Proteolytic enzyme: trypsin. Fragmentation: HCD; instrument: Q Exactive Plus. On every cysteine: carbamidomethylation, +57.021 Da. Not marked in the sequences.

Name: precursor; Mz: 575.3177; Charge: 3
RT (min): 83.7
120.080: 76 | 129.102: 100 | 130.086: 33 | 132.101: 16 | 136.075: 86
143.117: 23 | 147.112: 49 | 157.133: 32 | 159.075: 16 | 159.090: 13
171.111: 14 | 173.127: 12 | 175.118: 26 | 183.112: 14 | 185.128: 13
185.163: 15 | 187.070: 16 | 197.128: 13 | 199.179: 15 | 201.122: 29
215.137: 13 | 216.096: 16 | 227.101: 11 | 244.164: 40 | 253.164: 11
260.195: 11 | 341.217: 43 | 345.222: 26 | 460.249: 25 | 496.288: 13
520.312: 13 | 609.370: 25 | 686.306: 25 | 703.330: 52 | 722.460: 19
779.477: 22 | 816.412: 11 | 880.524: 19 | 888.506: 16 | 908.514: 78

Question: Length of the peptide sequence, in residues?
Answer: It has 15 residues.

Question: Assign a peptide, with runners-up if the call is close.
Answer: LRPELLGEIQDDVAR
Probability: 99%

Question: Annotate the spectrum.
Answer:
m/z 175.118: y(1)
m/z 345.222: y(3)
m/z 460.249: y(4)
m/z 703.330: y(6)
m/z 816.412: y(7)
m/z 496.288: b(4)
m/z 609.370: b(5)
m/z 722.460: b(6)
m/z 779.477: b(7)
m/z 908.514: b(8)
m/z 686.306: y(6)-NH3
m/z 253.164: b(2)-NH3
m/z 880.524: a(8)

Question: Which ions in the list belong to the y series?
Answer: y1, y3, y4, y6 and y7.